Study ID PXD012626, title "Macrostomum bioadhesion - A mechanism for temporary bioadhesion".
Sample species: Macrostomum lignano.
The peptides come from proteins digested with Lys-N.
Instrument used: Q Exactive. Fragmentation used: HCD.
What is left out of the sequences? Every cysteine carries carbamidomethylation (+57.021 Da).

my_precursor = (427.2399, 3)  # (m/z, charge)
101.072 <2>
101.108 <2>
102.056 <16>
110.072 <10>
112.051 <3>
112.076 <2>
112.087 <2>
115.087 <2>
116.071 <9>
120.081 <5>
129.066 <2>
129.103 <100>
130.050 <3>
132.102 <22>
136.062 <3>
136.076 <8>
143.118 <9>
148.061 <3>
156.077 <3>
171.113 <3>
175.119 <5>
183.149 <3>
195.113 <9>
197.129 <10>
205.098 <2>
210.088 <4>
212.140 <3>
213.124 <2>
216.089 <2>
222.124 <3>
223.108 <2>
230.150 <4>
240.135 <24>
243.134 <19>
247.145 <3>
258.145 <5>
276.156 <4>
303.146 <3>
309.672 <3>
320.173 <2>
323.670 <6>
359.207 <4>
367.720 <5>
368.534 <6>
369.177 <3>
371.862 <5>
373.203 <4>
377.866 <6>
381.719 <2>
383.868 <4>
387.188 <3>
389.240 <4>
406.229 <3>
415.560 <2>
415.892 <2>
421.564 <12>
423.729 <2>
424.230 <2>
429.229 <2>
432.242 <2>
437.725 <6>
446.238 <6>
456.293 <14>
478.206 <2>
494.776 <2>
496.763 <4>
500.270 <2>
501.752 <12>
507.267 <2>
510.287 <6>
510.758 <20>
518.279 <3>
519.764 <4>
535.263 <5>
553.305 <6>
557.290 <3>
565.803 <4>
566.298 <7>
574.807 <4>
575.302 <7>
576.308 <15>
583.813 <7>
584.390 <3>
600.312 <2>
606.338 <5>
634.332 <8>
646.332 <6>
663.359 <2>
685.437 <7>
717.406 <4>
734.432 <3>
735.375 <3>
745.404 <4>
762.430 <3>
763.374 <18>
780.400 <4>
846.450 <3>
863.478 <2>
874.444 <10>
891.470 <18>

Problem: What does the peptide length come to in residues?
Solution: It contains 10 residues.

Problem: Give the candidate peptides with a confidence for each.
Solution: KYRSQVEKEL
Match confidence: 0.99

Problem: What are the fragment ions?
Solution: {"101.072": "imm Q", "101.108": "a1", "102.056": "imm E", "112.087": "imm R-NH3", "132.102": "y1", "136.076": "imm Y", "243.134": "y2-H2O", "323.670": "b5-NH3++", "369.177": "EKE-H2O internal", "381.719": "b6++", "387.188": "EKE internal", "389.240": "y3", "421.564": "precursor-NH3+++", "437.725": "b7-NH3++", "446.238": "b7++", "494.776": "y8++", "500.270": "y4-H2O", "510.287": "b8++", "518.279": "y4", "535.263": "YRSQ internal", "565.803": "b9-H2O++", "566.298": "b9-NH3++", "574.807": "b9++", "576.308": "y9++", "646.332": "b5-NH3", "663.359": "b5", "734.432": "a6", "745.404": "y6", "762.430": "b6", "863.478": "a7", "874.444": "b7-NH3", "891.470": "b7"}